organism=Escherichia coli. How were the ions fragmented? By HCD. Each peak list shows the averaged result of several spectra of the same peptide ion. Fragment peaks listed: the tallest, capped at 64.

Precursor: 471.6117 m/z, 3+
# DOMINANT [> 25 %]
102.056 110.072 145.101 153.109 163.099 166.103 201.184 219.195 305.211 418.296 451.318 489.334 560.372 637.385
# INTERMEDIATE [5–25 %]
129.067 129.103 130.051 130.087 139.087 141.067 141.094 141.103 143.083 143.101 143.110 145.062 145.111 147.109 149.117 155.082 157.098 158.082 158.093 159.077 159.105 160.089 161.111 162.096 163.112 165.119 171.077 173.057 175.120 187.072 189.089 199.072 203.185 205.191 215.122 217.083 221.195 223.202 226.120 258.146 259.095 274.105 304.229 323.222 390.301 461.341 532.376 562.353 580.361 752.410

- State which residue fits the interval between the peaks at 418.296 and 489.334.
  Subtraction gives 71.038, which matches the residue mass of alanine (A) (71.037).

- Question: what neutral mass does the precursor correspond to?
  1411.813 Da, i.e. (m/z − 1.00728) × 3.

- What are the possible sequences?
  (itraq8)-IAATDGEK(itraq8)
Confidence: 99%

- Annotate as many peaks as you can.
  102.056 (imm(E)) | 274.105 (int(TDG)) | 305.211 (tag ion) | 390.301 (a1+) | 418.296 (b1+) | 451.318 (y1+) | 461.341 (a2+) | 489.334 (b2+) | 532.376 (a3+) | 560.372 (b3+) | 562.353 (y2-H2O+) | 580.361 (y2+) | 637.385 (y3+) | 752.410 (y4+)